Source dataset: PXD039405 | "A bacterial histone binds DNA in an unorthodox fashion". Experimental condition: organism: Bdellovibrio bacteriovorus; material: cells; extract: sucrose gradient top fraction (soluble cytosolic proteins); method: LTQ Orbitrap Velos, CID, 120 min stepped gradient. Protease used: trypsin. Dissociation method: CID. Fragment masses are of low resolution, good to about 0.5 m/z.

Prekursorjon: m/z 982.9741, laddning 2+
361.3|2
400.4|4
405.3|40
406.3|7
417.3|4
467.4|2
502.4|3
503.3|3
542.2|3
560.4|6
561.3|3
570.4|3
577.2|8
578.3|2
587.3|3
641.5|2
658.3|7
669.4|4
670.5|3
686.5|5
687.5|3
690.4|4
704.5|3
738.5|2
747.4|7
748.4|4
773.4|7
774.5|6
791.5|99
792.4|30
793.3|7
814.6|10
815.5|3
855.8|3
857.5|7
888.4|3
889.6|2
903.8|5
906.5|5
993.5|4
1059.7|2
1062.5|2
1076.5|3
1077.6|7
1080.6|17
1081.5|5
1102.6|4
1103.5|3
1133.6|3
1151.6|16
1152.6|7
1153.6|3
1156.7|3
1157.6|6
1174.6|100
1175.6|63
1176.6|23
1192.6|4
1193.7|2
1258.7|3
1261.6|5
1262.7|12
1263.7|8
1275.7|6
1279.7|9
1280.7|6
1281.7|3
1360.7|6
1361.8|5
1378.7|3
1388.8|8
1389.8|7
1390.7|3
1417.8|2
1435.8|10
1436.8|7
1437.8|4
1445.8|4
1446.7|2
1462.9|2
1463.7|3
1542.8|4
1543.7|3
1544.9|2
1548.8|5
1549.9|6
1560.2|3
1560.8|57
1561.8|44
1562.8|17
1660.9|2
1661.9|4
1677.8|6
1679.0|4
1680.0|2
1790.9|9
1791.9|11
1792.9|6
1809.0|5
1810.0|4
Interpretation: MRELGVQASSDTIGDTER
Reliability: very strong, 99%
Molecular formula: C78H133N25O32S; Monoisotopic mass: 1963.9269 Da; Mass error: +3.4 ppm; Explained intensity: 78%; Bond coverage: 16 of 17; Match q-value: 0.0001; Residues the ladder does not order: M1-R2
Peaks accounted for: {"b11": 1174.6, "y7": 791.5, "b11 iso1": 1175.6, "b15": 1560.8, "b15 iso1": 1561.8, "y3": 405.3, "y7 iso1": 792.4, "y10": 1080.6, "y11": 1151.6, "y12-17": 1262.7, "b17 iso1": 1791.9, "b7": 814.6, "y14": 1435.8, "b17": 1790.9, "y12": 1279.7, "y12-17 iso1": 1263.7, "b13": 1388.8, "y11 iso1": 1152.6, "y14 iso1": 1436.8, "y3 iso1": 406.3, "a8": 857.5, "b13 iso1": 1389.8, "b12": 1275.7, "y12 iso1": 1280.7, "b11-17": 1157.6, "y5-17": 560.4, "y16": 1677.8, "y8": 906.5, "b6": 686.5, "y12-18": 1261.6, "y10 iso1": 1081.5, "y15": 1548.8, "y6": 690.4, "b15-18": 1542.8, "y16 iso1": 1679.0, "b14": 1445.8, "b16": 1661.9, "y9": 993.5, "b3-17": 400.4, "b3": 417.3, "b6-17": 669.4, "b15-18 iso1": 1543.7, "b5": 587.3, "b12-17": 1258.7, "b7 iso1": 815.5, "y11-18": 1133.6, "b11-18": 1156.7, "y4-17": 503.3, "y5-17 iso1": 561.3, "b5-17": 570.4, "y13": 1378.7, "b6 iso1": 687.5, "b10": 1059.7, "y10-18": 1062.5, "y16-17": 1660.9, "b14 iso1": 1446.7}